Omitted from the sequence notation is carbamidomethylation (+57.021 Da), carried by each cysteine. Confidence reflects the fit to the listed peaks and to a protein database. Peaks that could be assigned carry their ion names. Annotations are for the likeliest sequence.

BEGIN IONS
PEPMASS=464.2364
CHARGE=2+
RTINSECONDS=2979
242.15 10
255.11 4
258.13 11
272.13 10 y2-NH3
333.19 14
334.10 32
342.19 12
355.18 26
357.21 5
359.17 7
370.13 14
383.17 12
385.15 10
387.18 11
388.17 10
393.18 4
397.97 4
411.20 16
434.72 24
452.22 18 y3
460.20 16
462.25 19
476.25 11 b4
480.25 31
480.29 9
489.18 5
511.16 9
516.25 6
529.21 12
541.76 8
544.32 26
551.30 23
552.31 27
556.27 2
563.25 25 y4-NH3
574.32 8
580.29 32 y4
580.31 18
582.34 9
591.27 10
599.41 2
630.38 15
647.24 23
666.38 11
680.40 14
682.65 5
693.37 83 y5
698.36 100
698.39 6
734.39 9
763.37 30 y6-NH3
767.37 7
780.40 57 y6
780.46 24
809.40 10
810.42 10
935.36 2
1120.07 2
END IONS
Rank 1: FSIQYNR [98%]
Precursor mass error: -3.0 ppm
Bonds covered: 4 of 6
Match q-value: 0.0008
Protein: ATP synthase subunit gamma, mitochondrial (atp3, O74754)
Protein's organism: Schizosaccharomyces pombe
Observed mass: 926.458 Da
Residues whose order the peaks leave open: Y5-R7

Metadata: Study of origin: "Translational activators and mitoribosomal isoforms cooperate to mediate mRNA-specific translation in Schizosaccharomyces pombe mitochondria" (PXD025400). This sample is of Schizosaccharomyces pombe 927 origin. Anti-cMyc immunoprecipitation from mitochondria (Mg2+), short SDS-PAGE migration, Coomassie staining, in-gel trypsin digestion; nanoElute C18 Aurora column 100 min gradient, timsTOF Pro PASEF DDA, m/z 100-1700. Conditions of this sample: material: mitochondria; extract: anti-cMyc immunoprecipitate. The protease here was trypsin. The instrument used was timsTOF Pro.